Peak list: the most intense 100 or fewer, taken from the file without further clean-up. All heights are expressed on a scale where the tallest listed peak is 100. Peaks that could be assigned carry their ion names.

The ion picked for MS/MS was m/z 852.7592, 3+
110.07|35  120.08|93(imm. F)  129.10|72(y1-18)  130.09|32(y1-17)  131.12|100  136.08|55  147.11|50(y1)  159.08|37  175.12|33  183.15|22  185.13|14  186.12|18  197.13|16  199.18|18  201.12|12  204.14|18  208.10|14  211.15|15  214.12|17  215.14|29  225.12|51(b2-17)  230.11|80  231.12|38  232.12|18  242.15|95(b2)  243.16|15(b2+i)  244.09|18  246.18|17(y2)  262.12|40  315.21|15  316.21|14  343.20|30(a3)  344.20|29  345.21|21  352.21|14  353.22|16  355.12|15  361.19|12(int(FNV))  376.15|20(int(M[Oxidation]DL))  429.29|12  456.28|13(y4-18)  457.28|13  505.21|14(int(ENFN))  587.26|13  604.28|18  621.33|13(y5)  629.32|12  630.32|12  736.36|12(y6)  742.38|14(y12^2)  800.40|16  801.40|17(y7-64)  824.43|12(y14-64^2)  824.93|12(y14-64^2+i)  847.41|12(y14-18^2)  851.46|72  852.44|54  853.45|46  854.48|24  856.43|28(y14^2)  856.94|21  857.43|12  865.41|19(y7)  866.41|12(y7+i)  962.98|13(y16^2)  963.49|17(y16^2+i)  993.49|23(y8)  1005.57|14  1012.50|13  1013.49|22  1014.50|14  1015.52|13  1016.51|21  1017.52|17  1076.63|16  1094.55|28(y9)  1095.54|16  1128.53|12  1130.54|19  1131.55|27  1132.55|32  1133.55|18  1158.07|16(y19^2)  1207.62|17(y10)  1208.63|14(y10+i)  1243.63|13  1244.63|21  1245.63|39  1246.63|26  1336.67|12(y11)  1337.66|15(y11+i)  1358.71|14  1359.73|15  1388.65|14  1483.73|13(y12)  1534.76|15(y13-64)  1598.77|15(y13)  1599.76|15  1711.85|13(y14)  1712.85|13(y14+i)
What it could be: {"LQENFNVLDFELTKEDM[Oxidation]DLVK": "99%"}
PTMs: oxidation on M17
Formula: C113H178N26O39S
Calculated monoisotopic mass: 2555.2465 Da
Error: +3.6 ppm
Matched intensity: 37%
Bond coverage: 14 of 20
Observed mass: 2555.256 Da
Order not fixed by the main ion series: L1-Q2, E3-F5, N6-V7, M17-L19

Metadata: Cleaved with trypsin. Fragmentation was done with HCD.